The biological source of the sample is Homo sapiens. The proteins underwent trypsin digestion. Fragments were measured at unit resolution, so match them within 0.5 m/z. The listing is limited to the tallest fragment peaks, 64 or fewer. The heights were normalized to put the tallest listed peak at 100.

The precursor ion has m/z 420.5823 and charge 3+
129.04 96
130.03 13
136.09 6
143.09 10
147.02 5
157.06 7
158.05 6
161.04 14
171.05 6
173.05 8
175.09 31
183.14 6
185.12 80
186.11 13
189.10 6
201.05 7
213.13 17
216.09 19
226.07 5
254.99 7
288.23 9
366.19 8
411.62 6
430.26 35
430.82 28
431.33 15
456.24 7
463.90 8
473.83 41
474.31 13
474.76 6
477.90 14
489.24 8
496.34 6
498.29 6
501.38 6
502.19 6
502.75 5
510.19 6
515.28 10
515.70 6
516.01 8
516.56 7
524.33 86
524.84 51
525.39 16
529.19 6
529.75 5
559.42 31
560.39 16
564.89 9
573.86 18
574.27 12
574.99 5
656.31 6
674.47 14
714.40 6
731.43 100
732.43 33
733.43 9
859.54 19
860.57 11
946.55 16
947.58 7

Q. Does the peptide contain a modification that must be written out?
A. Yes. Reportable: methylation on E9.

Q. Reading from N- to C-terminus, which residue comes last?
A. Residue: arginine (R).

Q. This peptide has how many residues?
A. A total of 11 residues.

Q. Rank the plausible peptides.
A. LVTSKGDKE(+14.02)LR
Assignment confidence: 90%
Could also be: none close

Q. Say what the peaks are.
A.
175.09: y1
288.23: y2
216.09: y3^2+
559.42: y4
674.47: y5
731.43: y6
366.19: y6^2+
859.54: y7
430.26: y7^2+
946.55: y8
473.83: y8^2+
524.33: y9^2+
573.86: y10^2+
213.13: b2
529.19: b5
714.40: y6-NH3
515.28: y9-H2O^2+
564.89: y10-H2O^2+
477.90: b9-H2O^2+
185.12: a2
560.39: y4 iso1
732.43: y6 iso1
860.57: y7 iso1
947.58: y8 iso1

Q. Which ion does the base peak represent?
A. At m/z 731.43 the ion is y6, which denotes the last 6 residues (GDKELR), charge 1+.

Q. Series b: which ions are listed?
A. b2 and b5.

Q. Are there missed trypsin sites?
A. 2 missed, following K5 and K8.

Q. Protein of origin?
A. Fibrinogen alpha chain (FGA, P02671), residues 433 to 443.